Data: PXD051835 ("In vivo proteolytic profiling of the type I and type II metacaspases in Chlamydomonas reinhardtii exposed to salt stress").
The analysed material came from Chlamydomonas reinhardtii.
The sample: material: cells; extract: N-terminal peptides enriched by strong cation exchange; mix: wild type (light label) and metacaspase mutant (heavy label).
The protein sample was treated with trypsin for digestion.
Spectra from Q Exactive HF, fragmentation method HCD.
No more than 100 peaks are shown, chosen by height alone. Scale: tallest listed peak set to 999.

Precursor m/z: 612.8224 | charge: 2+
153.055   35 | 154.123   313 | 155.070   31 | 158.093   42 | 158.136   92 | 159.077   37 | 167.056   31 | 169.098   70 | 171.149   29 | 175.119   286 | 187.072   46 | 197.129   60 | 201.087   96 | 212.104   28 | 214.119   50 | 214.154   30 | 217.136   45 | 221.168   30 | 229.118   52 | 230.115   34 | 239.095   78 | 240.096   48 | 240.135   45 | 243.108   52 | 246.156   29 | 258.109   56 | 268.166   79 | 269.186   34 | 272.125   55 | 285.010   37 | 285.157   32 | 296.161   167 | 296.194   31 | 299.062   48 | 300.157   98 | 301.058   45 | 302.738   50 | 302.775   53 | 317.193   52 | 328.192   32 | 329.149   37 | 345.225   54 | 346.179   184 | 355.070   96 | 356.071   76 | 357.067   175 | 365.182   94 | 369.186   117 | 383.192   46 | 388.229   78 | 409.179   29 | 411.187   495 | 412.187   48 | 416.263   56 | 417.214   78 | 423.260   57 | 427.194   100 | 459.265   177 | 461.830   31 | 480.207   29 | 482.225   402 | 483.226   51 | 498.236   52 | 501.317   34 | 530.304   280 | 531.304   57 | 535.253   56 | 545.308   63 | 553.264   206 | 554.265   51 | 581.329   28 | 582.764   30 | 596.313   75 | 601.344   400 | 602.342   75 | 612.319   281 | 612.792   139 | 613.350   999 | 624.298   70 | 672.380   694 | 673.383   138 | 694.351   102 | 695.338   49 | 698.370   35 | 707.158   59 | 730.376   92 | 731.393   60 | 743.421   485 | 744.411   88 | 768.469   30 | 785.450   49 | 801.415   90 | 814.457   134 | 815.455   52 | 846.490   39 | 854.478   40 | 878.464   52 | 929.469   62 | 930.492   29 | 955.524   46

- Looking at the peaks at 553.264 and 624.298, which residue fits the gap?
  gap=71.034; residue=alanine (A); residue mass=71.037

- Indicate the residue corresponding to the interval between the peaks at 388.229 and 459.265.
  The spacing comes out at 71.036. That corresponds to alanine (A), residue mass 71.037.

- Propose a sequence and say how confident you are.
  (-17.03)-QALDAAAAAAAAAR
Assignment confidence: 0.99

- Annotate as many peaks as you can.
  {"158.093": "y1-NH3", "159.077": "internal DA-CO", "175.119": "y1", "187.072": "internal DA", "214.119": "internal AAA", "229.118": "internal LD", "246.156": "y2", "258.109": "internal DAA", "268.166": "a3", "285.157": "internal AAAA", "296.161": "b3", "300.157": "internal ALD", "317.193": "y3", "383.192": "a4", "388.229": "y4", "411.187": "b4", "412.187": "b4 M+1", "459.265": "y5", "482.225": "b5", "483.226": "b5 M+1", "530.304": "y6", "531.304": "y6 M+1", "535.253": "b6-H2O", "553.264": "b6", "554.265": "b6 M+1", "601.344": "y7", "602.342": "y7 M+1", "624.298": "b7", "672.380": "y8", "673.383": "y8 M+1", "695.338": "b8", "743.421": "y9", "814.457": "y10", "815.455": "y10 M+1"}